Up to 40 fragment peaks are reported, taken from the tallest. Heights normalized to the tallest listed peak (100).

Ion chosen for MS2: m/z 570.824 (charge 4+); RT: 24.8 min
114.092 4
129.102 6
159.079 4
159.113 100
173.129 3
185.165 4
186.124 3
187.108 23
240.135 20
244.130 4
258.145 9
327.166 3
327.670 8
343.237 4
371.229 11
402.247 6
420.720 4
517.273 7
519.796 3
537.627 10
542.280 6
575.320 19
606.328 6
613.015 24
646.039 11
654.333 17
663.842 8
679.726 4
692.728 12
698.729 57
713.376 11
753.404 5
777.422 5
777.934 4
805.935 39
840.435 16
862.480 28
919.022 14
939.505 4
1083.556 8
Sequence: SVGTVILGKVDKGSVSVHDNLR
Conf.: almost certain, 99%
Other contenders: n/a
Molecular formula: C98H170N30O32 | Monoisotopic mass: 2279.2597 Da | Backbone bonds with an ion: 17 of 21 | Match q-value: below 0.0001 | Protein match: Elongation factor Tu, domain 2 (MMP0738, Q6LZ91) | Observed mass: 2279.267 Da | Stretches of unproven order: S1-V2, G13-S14, N20-R22
Peak annotations: {"y3+": 402.247, "y4+": 517.273, "y5+": 654.333, "y5++": 327.670, "y6+": 753.404, "y7+": 840.435, "y7++": 420.720, "y8+": 939.505, "y10+": 1083.556, "y10++": 542.280, "y11++": 606.328, "y12++": 663.842, "y13++": 713.376, "y14++": 777.422, "y15++": 805.935, "y15+++": 537.627, "y16++": 862.480, "y16+++": 575.320, "y17++": 919.022, "y17+++": 613.015, "y18+++": 646.039, "y19+++": 679.726, "y20+++": 698.729, "b2+": 187.108, "b3+": 244.130, "b4-H2O+": 327.166, "a2+": 159.113, "internal GK": 186.124, "internal VGT-H2O": 240.135, "internal VGT": 258.145, "internal GTVI": 371.229}

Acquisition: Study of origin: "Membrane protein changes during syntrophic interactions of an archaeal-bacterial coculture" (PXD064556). Species listed for the study: Nitratidesulfovibrio vulgaris str. Hildenborough and Methanococcus maripaludis S2. Recorded for this sample: treatment: monoculture; material: whole cells; medium: CCMA medium, anaerobic, 37 °C; time: stationary phase. Peptides were produced with trypsin as the protease. Tandem mass spectra were obtained on Orbitrap Exploris 480 by means of HCD fragmentation.